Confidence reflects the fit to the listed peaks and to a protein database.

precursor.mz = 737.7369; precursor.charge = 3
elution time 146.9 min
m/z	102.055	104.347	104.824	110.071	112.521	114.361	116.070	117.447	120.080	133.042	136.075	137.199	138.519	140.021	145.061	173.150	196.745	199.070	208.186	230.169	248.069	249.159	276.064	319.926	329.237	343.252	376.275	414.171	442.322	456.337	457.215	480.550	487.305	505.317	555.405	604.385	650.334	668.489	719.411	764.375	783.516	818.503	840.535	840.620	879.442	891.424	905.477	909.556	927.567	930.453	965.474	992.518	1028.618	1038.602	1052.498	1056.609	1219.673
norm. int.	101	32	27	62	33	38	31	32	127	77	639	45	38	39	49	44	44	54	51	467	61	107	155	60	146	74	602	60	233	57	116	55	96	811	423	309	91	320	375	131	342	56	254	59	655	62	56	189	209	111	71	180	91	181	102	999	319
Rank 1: (tmt)-VILLDGSEYIC(cam)DVEK(tmt)
P(correct): 99%
Lower-ranked matches: none
Elemental formula: C93[13C]8H165N19[15N]2O31S | Precursor error: -1.0 ppm | Share of listed intensity explained: 81% | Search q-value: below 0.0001 | From protein: FERM domain-containing protein (EPB41L3, A0ABI7W948) | Protein's organism: Felis catus | Order not shown by the fragments: none
Matched peaks:
- b8, 1056.609
- y2, 505.317
- y5, 879.442
- imm Y, 136.075
- y1, 376.275
- whole tag, 230.169
- b3, 555.405
- y4, 719.411
- b5, 783.516
- b4, 668.489
- b9, 1219.673
- y3, 604.385
- b6, 840.535
- b2, 442.322
- b7, 927.567
- b7-H2O, 909.556
- b8-H2O, 1038.602
- y6, 992.518
- internal C(cam)D, 276.064
- b1, 329.237
- imm E, 102.055
- y2-H2O, 487.305
- a8, 1028.618
- imm C(cam), 133.042
- internal C(cam)D-CO, 248.069
- internal GS, 145.061

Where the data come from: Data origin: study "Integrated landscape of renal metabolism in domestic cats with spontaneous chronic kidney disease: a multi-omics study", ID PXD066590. The sample was sourced from Felis catus. Recorded for this sample: material: kidney cortex. Digestion was done with trypsin. Acquired on Orbitrap Fusion Lumos.